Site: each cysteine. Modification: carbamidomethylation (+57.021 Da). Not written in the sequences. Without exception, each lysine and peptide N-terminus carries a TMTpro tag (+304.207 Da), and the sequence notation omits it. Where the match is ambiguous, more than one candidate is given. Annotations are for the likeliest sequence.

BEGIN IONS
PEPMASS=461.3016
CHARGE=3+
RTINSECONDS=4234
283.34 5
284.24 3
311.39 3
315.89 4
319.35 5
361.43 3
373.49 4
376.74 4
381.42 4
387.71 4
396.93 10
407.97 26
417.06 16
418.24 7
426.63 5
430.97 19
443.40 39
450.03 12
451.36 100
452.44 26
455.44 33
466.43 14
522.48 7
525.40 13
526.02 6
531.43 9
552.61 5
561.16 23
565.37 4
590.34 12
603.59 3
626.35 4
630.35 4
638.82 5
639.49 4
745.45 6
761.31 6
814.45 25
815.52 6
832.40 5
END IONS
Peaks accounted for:
451.36	y1
376.74	y4 2+
531.43	b2
630.35	b3
745.45	b4
373.49	b4 2+
832.40	b5
417.06	b5 2+
466.43	b6 2+
814.45	b5-H2O
407.97	b5-H2O 2+
455.44	prec-H2O 3+
452.44	y1 M+1
815.52	b5-H2O M+1
Sequence: LIVDSVK 0.95; or LVLDSVK 0.05
Different peptides fit this precursor.
PTMs: only the fixed ones
Share of listed intensity explained: 56%
Backbone bonds with an ion: 5 of 6
From protein: Double-strand-break repair protein rad21 homolog (RAD21, O60216)

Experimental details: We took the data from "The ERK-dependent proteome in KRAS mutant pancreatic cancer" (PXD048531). The origin of the sample is Homo sapiens. Sample details: material: cultured cells; health: pancreatic ductal adenocarcinoma (KRAS mutant); extract: total peptides (global proteome); multiplexed conditions: SCH772984 1 uM vs vehicle (DMSO), 1 h and 24 h; fraction: 15. Enzyme: trypsin. For these measurements the instrument was Orbitrap Fusion Lumos and fragmentation was done by CID. Expect fragment mass errors of up to 0.5 m/z.